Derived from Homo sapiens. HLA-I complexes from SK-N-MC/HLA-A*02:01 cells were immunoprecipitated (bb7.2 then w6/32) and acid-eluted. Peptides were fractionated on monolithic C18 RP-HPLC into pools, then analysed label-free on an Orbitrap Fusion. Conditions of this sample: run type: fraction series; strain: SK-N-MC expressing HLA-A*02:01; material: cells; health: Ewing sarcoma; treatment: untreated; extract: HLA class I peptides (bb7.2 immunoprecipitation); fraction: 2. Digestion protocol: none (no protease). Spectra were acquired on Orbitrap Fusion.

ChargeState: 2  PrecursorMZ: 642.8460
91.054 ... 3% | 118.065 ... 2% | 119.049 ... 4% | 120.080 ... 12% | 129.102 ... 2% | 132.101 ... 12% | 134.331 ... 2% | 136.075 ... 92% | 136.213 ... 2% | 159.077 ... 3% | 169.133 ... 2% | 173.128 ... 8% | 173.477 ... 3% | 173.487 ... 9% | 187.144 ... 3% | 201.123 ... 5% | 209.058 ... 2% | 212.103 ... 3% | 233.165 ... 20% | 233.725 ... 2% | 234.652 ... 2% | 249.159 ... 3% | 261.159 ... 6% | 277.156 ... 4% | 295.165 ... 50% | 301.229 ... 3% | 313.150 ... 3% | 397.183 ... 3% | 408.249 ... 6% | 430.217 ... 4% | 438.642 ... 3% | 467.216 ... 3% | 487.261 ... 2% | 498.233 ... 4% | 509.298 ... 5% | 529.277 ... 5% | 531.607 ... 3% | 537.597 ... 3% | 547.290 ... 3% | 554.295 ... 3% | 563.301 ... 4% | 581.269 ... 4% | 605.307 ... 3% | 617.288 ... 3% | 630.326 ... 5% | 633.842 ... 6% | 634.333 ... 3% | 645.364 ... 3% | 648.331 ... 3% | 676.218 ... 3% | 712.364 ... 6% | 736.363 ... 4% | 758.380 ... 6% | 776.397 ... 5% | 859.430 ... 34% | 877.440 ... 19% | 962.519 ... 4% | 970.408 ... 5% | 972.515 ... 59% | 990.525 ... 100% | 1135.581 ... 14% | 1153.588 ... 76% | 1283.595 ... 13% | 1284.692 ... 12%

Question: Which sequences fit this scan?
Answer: {"FIGTGATGATLYL": "99%"}

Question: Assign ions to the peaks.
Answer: 120.080: immonium F, 132.101: y1+, 136.075: immonium Y, 159.077: int(GT), 233.165: a2+, 261.159: b2+, 277.156: y2-H2O+, 295.165: y2+, 408.249: y3+, 509.298: y4+, 529.277: b6-H2O+, 547.290: b6+, 630.326: b7-H2O+, 633.842: parent-H2O++, 634.333: parent-NH3++, 648.331: b7+, 758.380: b9-H2O+, 776.397: b9+, 859.430: b10-H2O+, 877.440: b10+, 972.515: b11-H2O+, 990.525: b11+, 1135.581: b12-H2O+, 1153.588: b12+

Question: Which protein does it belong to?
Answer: Cytochrome c oxidase subunit NDUFA4 (NDUFA4, O00483), residues 21 to 33.